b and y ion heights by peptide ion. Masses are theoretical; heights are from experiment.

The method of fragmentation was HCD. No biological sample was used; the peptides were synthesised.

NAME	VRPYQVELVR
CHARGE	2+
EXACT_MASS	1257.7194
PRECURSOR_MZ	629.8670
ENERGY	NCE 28
mz,rel_int,Ion
175.119,400,y1
256.177,400,b2
387.271,200,y3
502.282,300,y8^2+
872.462,200,b7
985.547,100,b8
1003.557,999,y8
1084.615,200,b9
END

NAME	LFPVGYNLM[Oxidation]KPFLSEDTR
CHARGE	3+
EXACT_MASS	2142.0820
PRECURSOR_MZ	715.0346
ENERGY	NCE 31
mz,rel_int,Ion
175.119,50,y1
261.160,220,b2
276.167,939,y2
358.213,50,b3
391.194,70,y3
482.740,160,y8^2+
520.236,40,y4
546.788,60,y9^2+
607.268,200,y5
620.306,50,y10^2+
676.848,60,y11^2+
720.352,150,y6
733.869,120,y12^2+
815.401,90,y13^2+
843.911,779,y14^2+
867.421,110,y7
893.446,280,y15^2+
934.469,40,b16^2+
941.972,679,y16^2+
964.473,999,y8
1092.568,170,y9
1239.604,60,y10
1352.688,30,y11
1466.731,30,y12
END

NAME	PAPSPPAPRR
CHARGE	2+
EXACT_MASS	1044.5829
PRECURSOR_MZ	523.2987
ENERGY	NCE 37
mz,rel_int,Ion
169.097,300,b2
175.119,380,y1
266.150,80,b3
298.685,60,y5^2+
347.211,869,y6^2+
353.182,50,b4
390.727,210,y7^2+
428.273,80,y3
439.254,999,y8^2+
474.772,420,y9^2+
596.363,170,y5
693.415,280,y6
780.448,70,y7
877.500,200,y8
948.537,60,y9
END

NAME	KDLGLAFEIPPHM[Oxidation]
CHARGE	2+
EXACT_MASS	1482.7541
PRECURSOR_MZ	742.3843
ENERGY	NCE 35
mz,rel_int,Ion
166.053,260,y1
244.129,220,b2
303.112,230,y2
357.213,140,b3
400.165,160,y3
414.235,50,b4
437.737,20,b8^2+
497.218,999,y4
527.319,90,b5
542.805,20,b10^2+
598.356,90,b6
610.302,50,y5
659.861,20,b12^2+
739.344,10,y6
745.424,30,b7
874.467,130,b8
886.413,40,y7
957.450,40,y8
987.551,160,b9
1084.604,20,b10
1127.555,40,y10
END

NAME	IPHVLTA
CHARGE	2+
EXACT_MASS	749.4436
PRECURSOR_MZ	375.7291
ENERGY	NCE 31
mz,rel_int,Ion
191.103,699,y2
211.144,50,b2
224.139,30,b4^2+
331.205,30,b6^2+
348.203,340,b3
447.271,999,b4
540.314,30,y5
560.355,410,b5
637.367,350,y6
661.403,70,b6
END

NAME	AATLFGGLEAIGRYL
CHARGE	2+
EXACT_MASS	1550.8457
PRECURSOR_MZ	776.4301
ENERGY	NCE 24
mz,rel_int,Ion
132.102,30,y1
143.081,30,b2
244.129,270,b3
295.165,230,y2
357.213,240,b4
451.266,110,y3
504.282,240,b5
508.288,759,y4
561.303,70,b6
598.327,90,y11^2+
618.325,80,b7
621.372,260,y5
629.351,230,b13^2+
654.869,130,y12^2+
692.409,310,y6
705.393,100,y13^2+
731.409,100,b8
821.452,370,y7
860.451,90,b9
931.488,160,b10
934.536,110,y8
991.557,280,y9
1044.572,150,b11
1048.579,999,y10
1101.594,30,b12
1195.647,739,y11
1257.695,190,b13
1308.731,90,y12
1409.779,30,y13
END

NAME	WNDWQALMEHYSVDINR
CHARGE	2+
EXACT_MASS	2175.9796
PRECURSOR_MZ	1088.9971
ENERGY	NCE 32
mz,rel_int,Ion
175.119,230,y1
289.162,210,y2
301.130,200,b2
402.246,989,y3
416.156,719,b3
517.273,450,y4
602.236,270,b4
616.341,160,y5
632.293,30,y10^2+
688.835,60,y11^2+
703.373,669,y6
724.354,130,y12^2+
730.294,140,b5
788.383,110,y13^2+
801.331,220,b6
866.437,759,y7
881.422,400,y14^2+
914.416,160,b7
938.936,260,y15^2+
995.957,140,y16^2+
1001.941,140,b16^2+
1003.496,999,y8
1045.456,90,b8
1132.538,729,y9
1174.499,60,b9
1263.579,939,y10
1311.557,120,b10
1376.663,569,y11
1447.700,579,y12
1474.621,90,b11
1575.758,160,y13
END

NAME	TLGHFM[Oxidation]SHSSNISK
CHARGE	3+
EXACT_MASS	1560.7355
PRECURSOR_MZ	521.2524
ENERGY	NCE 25
mz,rel_int,Ion
147.113,38,y1
215.139,115,b2
464.211,38,b8^2+
577.269,115,y10^2+
608.264,77,b11^2+
635.336,77,y6
645.798,77,y11^2+
664.806,77,b12^2+
674.309,999,y12^2+
708.322,77,b13^2+
END

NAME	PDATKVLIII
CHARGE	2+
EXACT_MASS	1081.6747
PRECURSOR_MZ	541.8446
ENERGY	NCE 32
mz,rel_int,Ion
132.102,270,y1
213.087,230,b2
245.186,589,y2
284.124,150,b3
363.213,120,b7^2+
385.172,100,b4
419.755,230,b8^2+
476.297,60,b9^2+
513.267,120,b5
612.335,190,b6
725.419,529,b7
799.565,50,y7
838.503,999,b8
870.602,110,y8
951.587,140,b9
985.629,110,y9
END

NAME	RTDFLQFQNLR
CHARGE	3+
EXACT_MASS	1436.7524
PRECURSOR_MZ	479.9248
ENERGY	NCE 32
mz,rel_int,Ion
175.119,140,y1
288.203,50,y2
317.171,20,b5^2+
339.190,20,y5^2+
373.183,480,b3
402.246,240,y3
520.251,999,b4
530.305,350,y4
633.336,440,b5
677.373,589,y5
761.394,220,b6
805.432,140,y6
908.462,10,b7
END

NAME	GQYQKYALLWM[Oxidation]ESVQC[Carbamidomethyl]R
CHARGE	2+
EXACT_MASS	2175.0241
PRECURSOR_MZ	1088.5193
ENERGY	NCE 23
mz,rel_int,Ion
186.087,170,b2
463.208,140,y3
477.209,280,b4
562.277,120,y4
605.304,160,b5
649.309,300,y5
768.367,350,b6
839.405,350,b7
850.418,120,y13^2+
914.448,280,y14^2+
925.387,340,y7
952.489,569,b8
995.979,509,y15^2+
1065.573,749,b9
1111.466,999,y8
1224.550,749,y9
1251.652,330,b10
1337.634,260,y10
1408.671,609,y11
1527.730,140,b12
1571.734,539,y12
END

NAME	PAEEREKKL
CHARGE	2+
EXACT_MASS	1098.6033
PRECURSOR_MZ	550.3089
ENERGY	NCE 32
mz,rel_int,Ion
169.097,230,b2
260.197,250,y2
298.140,50,b3
388.292,50,y3
420.714,100,b7^2+
466.264,40,y7^2+
484.762,999,b8^2+
501.783,120,y8^2+
712.326,100,b6
802.478,120,y6
840.421,649,b7
931.521,360,y7
968.516,70,b8
1002.558,509,y8
END

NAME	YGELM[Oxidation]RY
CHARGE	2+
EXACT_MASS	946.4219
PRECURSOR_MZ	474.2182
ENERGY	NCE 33
mz,rel_int,Ion
182.081,217,y1
221.092,449,b2
299.655,29,y4^2+
338.182,130,y2
350.135,145,b3
485.218,232,y3
598.302,391,y4
727.344,304,y5
766.355,87,b6
784.366,999,y6
END